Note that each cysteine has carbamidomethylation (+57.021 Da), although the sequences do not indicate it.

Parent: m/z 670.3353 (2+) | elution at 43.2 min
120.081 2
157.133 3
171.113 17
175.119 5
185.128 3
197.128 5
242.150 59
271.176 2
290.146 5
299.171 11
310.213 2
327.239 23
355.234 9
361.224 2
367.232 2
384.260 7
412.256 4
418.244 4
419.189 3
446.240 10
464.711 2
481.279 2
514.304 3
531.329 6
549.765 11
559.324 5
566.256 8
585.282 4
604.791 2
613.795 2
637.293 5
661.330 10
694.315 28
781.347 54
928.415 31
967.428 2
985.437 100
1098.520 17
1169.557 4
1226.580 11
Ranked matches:
* IGALGFSGAFEDR | 0.99
Mods: none; Theoretical neutral mass: 1338.6568 Da; Mass error: -0.6 ppm; Intensity explained: 93%; Order not fixed by the main ion series: none
Peak assignments:
m/z 120.081: immonium F
m/z 157.133: internal-AL-CO
m/z 171.113: b2
m/z 175.119: y1
m/z 185.128: internal-AL
m/z 242.150: b3
m/z 290.146: y2
m/z 299.171: internal-GALG
m/z 327.239: a4
m/z 355.234: b4
m/z 384.260: a5
m/z 412.256: b5
m/z 419.189: y3
m/z 464.711: y8++
m/z 531.329: a6
m/z 549.765: y10++
m/z 559.324: b6
m/z 566.256: y4
m/z 585.282: y11++
m/z 604.791: y12-H2O++
m/z 613.795: y12++
m/z 637.293: y5
m/z 661.330: precursor-H2O++
m/z 694.315: y6
m/z 781.347: y7
m/z 928.415: y8
m/z 967.428: y9-H2O
m/z 985.437: y9
m/z 1098.520: y10
m/z 1169.557: y11
m/z 1226.580: y12

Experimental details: Dissociation method: HCD. Origin: chemical peptide synthesis.